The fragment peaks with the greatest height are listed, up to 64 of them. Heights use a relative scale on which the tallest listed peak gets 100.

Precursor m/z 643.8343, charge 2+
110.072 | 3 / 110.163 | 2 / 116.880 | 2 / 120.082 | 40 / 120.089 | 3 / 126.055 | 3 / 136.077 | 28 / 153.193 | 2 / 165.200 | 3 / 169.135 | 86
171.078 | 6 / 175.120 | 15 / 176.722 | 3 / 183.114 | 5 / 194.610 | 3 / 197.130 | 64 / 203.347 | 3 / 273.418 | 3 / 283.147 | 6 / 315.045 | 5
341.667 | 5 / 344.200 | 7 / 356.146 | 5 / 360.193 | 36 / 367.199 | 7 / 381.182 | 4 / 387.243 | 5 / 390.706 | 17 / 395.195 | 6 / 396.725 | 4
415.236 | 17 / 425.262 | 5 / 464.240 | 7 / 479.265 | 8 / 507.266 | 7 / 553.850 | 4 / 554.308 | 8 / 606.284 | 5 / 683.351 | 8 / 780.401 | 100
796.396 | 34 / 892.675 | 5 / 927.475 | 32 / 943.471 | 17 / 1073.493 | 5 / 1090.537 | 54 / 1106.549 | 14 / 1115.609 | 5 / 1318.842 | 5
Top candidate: PVYFPEELHR - 99%
Elemental formula: C61H87N15O16; Theoretical neutral mass: 1285.6455 Da; Mass error: +6.6 ppm; Intensity explained: 73%; Source protein: Heme oxygenase 1 (HMOX1, P09601); Taxon: Homo sapiens
Fragment matches: 110.072 imm(H), 120.082 imm(F), 136.077 imm(Y), 169.135 a2, 175.120 y1, 197.130 b2, 356.146 internal PEE, 360.193 b3, 390.706 y6^2, 425.262 y3, 464.240 y7^2, 479.265 a4, 507.266 b4, 554.308 y4, 683.351 y5, 780.401 y6, 927.475 y7, 1090.537 y8

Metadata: Species: Homo sapiens. The fragments were produced by HCD.